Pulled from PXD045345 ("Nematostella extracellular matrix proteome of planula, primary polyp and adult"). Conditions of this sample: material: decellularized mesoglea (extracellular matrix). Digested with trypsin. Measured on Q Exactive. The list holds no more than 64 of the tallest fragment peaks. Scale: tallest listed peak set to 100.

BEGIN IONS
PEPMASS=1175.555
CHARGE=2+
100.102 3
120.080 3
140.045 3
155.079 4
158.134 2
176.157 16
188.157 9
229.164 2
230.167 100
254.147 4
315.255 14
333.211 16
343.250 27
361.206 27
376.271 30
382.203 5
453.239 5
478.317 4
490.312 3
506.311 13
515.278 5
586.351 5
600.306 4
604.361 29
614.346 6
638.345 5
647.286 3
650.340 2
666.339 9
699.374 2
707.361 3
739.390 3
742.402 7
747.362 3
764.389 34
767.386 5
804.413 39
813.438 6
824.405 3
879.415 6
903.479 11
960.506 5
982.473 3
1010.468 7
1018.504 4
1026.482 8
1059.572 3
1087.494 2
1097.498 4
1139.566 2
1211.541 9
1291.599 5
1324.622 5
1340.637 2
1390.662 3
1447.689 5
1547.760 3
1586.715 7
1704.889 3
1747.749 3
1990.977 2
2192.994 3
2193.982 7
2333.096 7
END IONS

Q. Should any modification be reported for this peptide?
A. Yes. What should be reported: a TMT 6/10/11-plex tag on the N-terminus, carbamidomethylation on C3, carbamidomethylation on C13 and a TMT 6/10/11-plex tag on K16.

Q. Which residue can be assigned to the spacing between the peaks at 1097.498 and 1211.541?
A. The gap comes to 114.043. The residue that fits is asparagine (N), residue mass 114.043.

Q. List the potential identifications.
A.
1. (+229.16)-LYC(+57.02)TGGESNIFDC(+57.02)PMK(+229.16) (90%)

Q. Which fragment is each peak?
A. 120.08 (immonium F), 230.17 (cleaved tag), 315.26 (a1), 343.25 (b1), 376.27 (y1), 478.32 (a2), 506.31 (b2), 586.35 (y3-H2O), 604.36 (y3), 638.35 (a3), 666.34 (b3), 739.39 (a4), 747.36 (y4-NH3), 764.39 (y4), 767.39 (b4), 824.41 (b5), 879.42 (y5), 982.47 (a7), 1010.47 (b7), 1026.48 (y6), 1097.50 (b8), 1139.57 (y7), 1211.54 (b9), 1324.62 (b10), 1340.64 (y9), 1586.72 (b12)